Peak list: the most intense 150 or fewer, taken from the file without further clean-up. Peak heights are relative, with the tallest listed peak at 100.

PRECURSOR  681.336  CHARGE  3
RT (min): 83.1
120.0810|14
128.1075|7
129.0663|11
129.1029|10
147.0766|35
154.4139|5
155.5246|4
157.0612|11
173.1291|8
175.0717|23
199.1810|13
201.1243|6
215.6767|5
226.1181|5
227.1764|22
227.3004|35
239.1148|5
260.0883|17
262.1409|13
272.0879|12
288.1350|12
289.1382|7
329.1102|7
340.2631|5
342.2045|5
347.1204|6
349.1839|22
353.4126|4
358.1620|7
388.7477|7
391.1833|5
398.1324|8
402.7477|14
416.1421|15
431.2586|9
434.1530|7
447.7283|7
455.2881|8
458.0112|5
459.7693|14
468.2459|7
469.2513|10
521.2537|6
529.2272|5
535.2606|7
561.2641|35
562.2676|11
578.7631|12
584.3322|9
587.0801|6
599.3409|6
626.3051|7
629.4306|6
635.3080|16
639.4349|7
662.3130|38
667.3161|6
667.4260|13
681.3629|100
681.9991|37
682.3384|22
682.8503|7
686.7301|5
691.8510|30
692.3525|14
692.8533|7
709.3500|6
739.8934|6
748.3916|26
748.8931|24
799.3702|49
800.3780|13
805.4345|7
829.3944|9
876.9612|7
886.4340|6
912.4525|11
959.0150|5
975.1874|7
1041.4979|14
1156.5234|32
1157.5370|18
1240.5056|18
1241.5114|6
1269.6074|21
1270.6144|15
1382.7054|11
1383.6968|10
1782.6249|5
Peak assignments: y_3 (349.18) | y_5 (561.26) | y_6 (662.31) | y_7 (799.37) | y_8 (912.45) | y_9 (1041.50) | y_9^2 (521.25) | y_10 (1156.52) | y_10^2 (578.76) | y_11 (1269.61) | y_11^2 (635.31) | y_12 (1382.71) | y_12^2 (691.85) | y_13^2 (748.39) | y_16^2 (876.96) | b_2 (175.07) | b_4 (347.12) | b_5 (434.15) | y_7-18^2 (391.18) | y_8-18^2 (447.73) | y_11-18^2 (626.31) | b_2-18 (157.06) | b_3-18 (272.09) | b_4-18 (329.11) | b_5-18 (416.14) | b_6-18 (529.23) | a_2 (147.08) | int(SI-28) (173.13) | int(IL-28) (199.18) | int(SI) (201.12) | int(IL) (227.18) | int(HT) (239.11) | int(SDG) (260.09) | int(ILL) (340.26) | int(LID) (342.20) | int(IDE) (358.16) | int(LLID) (455.29) | y_5+i (562.27) | y_12^2+i (692.35) | y_12^2+2i (692.85) | y_13^2+i (748.89) | y_7+i (800.38) | y_10+i (1157.54) | y_11+i (1270.61) | y_12+i (1383.70)
Peptide candidates:
- SSDGSILLIDEIHTPDSSR (0.90)
Modifications: none; Formula: C85H140N24O34; Monoisotopic mass: 2040.9964 Da; Explained intensity: 57%; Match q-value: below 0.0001

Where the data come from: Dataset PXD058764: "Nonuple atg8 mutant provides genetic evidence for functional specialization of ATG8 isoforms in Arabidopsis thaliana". This sample is of Arabidopsis thaliana origin. The study tests whether the nine ATG8 isoforms of Arabidopsis thaliana have specialised functions, using a nonuple atg8 mutant complemented with single isoforms. Proximity labelling proteomics (TurboID fused to ATG8A or ATG8H, with TurboID alone as control) in seedlings under nitrogen starvation or control medium identifies isoform-specific interactors. Conditions of this sample: strain: Col-0; material: seedlings, 7-day-old; extract: streptavidin pull-down of biotinylated proteins, on-bead trypsin digest. Digest: trypsin. MS/MS on Orbitrap Exploris 480, fragmentation by HCD.